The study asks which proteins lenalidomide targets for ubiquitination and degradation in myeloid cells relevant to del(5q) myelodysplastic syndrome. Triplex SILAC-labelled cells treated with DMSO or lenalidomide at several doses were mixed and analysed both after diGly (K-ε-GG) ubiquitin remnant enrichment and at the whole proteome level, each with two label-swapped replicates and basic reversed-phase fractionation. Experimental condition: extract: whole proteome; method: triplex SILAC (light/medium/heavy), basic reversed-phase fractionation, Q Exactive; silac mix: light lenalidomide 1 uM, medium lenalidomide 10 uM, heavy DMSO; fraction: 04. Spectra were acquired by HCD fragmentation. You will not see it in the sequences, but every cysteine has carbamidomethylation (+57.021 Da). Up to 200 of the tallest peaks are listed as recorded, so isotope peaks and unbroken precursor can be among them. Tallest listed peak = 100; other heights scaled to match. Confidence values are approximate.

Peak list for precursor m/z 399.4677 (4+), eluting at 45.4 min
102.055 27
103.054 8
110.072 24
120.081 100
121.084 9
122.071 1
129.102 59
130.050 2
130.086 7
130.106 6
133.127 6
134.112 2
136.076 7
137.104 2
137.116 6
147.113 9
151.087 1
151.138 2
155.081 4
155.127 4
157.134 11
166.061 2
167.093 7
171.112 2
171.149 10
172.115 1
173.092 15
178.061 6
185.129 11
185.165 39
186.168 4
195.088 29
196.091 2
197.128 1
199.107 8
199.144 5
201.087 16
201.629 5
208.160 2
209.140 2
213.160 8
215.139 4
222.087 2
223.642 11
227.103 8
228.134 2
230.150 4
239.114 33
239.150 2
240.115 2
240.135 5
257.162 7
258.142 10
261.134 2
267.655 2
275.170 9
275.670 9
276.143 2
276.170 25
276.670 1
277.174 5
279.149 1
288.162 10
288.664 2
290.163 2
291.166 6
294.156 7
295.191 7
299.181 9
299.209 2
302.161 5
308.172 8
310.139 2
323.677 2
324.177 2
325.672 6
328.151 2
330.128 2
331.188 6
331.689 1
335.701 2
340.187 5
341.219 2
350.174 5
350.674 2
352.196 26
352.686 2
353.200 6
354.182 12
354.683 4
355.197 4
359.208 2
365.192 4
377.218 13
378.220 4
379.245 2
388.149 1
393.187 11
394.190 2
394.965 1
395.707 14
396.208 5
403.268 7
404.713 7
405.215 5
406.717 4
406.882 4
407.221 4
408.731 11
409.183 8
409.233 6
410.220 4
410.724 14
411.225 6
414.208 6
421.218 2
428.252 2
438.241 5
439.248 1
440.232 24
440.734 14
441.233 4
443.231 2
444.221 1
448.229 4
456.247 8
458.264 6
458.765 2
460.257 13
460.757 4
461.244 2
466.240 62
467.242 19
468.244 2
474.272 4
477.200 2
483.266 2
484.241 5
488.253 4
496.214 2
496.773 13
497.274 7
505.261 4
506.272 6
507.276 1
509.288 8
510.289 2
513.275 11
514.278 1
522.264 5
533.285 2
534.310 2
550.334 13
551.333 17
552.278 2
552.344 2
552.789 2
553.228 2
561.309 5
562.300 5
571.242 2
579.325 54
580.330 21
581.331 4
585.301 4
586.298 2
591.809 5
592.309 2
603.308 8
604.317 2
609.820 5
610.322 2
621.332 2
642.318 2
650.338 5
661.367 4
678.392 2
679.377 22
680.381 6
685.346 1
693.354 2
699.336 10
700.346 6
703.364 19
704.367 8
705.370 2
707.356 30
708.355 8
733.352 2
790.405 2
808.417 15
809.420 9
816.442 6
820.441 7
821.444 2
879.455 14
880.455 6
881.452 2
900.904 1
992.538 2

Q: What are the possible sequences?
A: FKTPELAEEFKQK
Certainty: 0.99

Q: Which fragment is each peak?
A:
m/z 102.055: imm. E
m/z 120.081: imm. F
m/z 121.084: imm. F M+1
m/z 129.102: y_1-H2O
m/z 130.086: y_1-NH3
m/z 130.106: y_1-H2O M+1
m/z 147.113: y_1
m/z 257.162: y_2-H2O
m/z 258.142: y_2-NH3
m/z 275.170: y_2
m/z 275.670: y_4++
m/z 276.170: b_2
m/z 277.174: b_2 M+1
m/z 302.161: b_5++
m/z 310.139: int. TPE-H2O
m/z 328.151: int. TPE
m/z 330.128: int. AEE
m/z 331.188: y_5-H2O++
m/z 331.689: y_5-H2O++ M+1
m/z 340.187: y_5++
m/z 359.208: b_3-H2O
m/z 377.218: b_3
m/z 378.220: b_3 M+1
m/z 394.965: p-H2O++++
m/z 395.707: y_6-H2O++
m/z 396.208: y_6-H2O++ M+1
m/z 403.268: y_3
m/z 404.713: y_6++
m/z 405.215: int. EFK
m/z 406.882: y_10+++
m/z 407.221: y_10+++ M+1
m/z 411.225: int. PELA
m/z 440.232: y_7++
m/z 440.734: y_7++ M+1
m/z 441.233: int. TPEL
m/z 456.247: int. KTPE
m/z 474.272: b_4
m/z 477.200: int. AEEF
m/z 483.266: y_12+++
m/z 496.773: y_8++
m/z 497.274: y_8++ M+1
m/z 550.334: y_4
m/z 585.301: b_5-H2O
m/z 603.308: b_5
m/z 609.820: y_10++
m/z 610.322: y_10++ M+1
m/z 661.367: y_5-H2O
m/z 679.377: y_5
m/z 680.381: y_5 M+1
m/z 790.405: y_6-H2O
m/z 808.417: y_6
m/z 809.420: y_6 M+1
m/z 879.455: y_7
m/z 880.455: y_7 M+1
m/z 881.452: y_7 M+2
m/z 992.538: y_8